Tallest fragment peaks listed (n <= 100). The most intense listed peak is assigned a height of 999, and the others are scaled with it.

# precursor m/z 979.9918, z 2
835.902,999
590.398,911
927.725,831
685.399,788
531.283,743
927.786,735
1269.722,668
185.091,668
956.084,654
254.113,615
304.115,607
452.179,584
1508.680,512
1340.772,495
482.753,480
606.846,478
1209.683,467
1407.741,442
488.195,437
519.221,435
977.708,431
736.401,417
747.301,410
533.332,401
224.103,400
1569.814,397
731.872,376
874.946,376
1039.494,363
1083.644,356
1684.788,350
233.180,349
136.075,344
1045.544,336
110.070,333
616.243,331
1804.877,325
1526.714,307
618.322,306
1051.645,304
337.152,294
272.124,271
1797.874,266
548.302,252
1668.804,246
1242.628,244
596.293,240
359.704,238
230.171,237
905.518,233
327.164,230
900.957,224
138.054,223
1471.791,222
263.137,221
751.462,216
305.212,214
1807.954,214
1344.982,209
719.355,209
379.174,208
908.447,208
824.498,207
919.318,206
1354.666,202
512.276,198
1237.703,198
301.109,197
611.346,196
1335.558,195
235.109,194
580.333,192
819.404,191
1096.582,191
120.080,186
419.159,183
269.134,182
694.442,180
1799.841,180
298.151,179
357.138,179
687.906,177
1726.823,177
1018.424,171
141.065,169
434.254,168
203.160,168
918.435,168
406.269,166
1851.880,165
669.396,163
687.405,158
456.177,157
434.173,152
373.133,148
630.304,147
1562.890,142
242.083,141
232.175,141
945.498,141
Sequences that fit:
- (+42.01)-AASTDMAGLEESFRK(+304.21) (prob. 99%)
Formula: C77[13C]7H136N20[15N]2O29S; Matched intensity: 24%; Bond coverage: 7 of 14; Measured neutral mass: 1957.969 Da
Identified fragments: 606.846: y7++ | 1269.722: y8+ | 1340.772: y9+ | 1471.791: y10+ | 736.401: y10++ | 185.091: b2+ | 272.124: b3+ | 488.195: b5+ | 747.301: b8+ | 1508.680: b14+ | 590.398: y2-NH3+ | 824.498: y4-NH3+ | 1569.814: y11-NH3+ | 254.113: b3-H2O+ | 304.115: int(STD) | 419.159: int(TDMA) | 120.080: Imm-F

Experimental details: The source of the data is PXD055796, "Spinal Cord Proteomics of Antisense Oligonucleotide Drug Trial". Sampled organism(s): Homo sapiens. The sample: run type: fraction series; material: spinal cord tissue; extract: high-pH reversed-phase peptide fraction; fraction: 56. The peptides result from digestion with trypsin. Spectra were acquired by HCD fragmentation; the instrument was Orbitrap Astral.